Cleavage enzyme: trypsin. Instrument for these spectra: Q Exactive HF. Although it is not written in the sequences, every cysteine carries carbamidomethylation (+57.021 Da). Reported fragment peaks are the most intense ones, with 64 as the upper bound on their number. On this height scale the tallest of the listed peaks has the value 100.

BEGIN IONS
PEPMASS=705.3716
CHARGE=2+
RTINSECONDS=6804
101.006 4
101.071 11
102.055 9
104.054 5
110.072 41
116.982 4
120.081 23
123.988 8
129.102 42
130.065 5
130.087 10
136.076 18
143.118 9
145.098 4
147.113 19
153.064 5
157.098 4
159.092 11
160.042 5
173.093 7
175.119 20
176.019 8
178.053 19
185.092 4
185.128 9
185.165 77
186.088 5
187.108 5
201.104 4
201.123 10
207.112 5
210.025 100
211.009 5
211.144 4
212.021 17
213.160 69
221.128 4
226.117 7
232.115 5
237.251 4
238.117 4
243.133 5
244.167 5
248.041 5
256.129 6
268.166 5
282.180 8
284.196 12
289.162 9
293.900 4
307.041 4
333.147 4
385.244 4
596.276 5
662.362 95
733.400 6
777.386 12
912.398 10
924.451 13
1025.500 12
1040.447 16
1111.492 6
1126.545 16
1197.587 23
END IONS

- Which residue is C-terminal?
  Arginine (R)

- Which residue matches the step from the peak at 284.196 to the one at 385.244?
  They sit 101.048 apart, and that matches threonine (T) (residue mass 101.048).

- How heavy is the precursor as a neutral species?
  1408.729 Da, where the mass equals 2 times (m/z − 1.00728).

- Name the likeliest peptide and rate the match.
  1. VLATTFDPYLGGR (confidence 0.90)

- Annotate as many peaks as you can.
  120.08 -> F immonium, 136.08 -> Y immonium, 145.10 -> int AT-CO, 173.09 -> int AT, 175.12 -> y_1, 185.13 -> int LA, 185.17 -> a_2, 213.16 -> b_2, 284.20 -> b_3, 289.16 -> y_3, 385.24 -> b_4, 662.36 -> y_6, 777.39 -> y_7, 924.45 -> y_8, 1025.50 -> y_9, 1126.55 -> y_10, 1197.59 -> y_11

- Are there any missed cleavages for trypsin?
  No.

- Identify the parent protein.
  Heat shock 70 kDa protein 4L (HSPA4L, O95757), residues 222 to 234.

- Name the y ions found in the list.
  y1, y3, y6, y7, y8, y9, y10 and y11.